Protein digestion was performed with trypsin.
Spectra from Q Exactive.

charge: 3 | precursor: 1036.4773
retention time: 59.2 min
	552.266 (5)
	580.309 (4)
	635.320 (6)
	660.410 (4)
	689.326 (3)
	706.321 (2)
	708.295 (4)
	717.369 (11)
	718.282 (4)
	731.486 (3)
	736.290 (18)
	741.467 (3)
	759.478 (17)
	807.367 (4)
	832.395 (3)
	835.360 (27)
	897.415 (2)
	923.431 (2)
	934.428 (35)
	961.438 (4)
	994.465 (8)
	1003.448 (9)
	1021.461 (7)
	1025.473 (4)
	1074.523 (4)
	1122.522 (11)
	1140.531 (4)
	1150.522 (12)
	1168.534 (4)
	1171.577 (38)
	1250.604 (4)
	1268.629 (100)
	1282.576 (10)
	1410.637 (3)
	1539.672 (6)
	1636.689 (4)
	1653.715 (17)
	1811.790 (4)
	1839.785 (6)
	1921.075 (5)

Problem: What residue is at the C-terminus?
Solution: Lysine (K).

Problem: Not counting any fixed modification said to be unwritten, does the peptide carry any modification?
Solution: Yes, list cyclisation to pyroglutamate on the N-terminus.

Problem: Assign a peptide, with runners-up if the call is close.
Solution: (-17.03)-QAEGETHVVSFNQENWPPLEDHSFAQK
Assignment confidence: confident, 99%

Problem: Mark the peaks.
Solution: y5 = 580.309, y6 = 717.369, y7 = 832.395, y8 = 961.438, y9 = 1074.523, y10 = 1171.577, y11 = 1268.629, b7 = 736.290, b8 = 835.360, b9 = 934.428, b10 = 1021.461, b11 = 1168.534, b12 = 1282.576, b13 = 1410.637, b14 = 1539.672, b15 = 1653.715, b16 = 1839.785, b7-H2O = 718.282, b10-H2O = 1003.448, b11-H2O = 1150.522, b15-NH3 = 1636.689, a7 = 708.295, a8 = 807.367, a11 = 1140.531, a16 = 1811.790, internal PPLED = 552.266, internal PPLEDH = 689.326

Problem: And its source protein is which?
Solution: Gfo/Idh/MocA family oxidoreductase (FUT82_16475, A0AAE6IW30, Treponema phagedenis), residues 217 to 243 (not unique: other genes encoding it, 1).

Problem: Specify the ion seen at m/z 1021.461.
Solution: Peak m/z 1021.461 -> b10: the first 10 residues (QAEGETHVVS), charge 1+.

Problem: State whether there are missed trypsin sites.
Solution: It has none.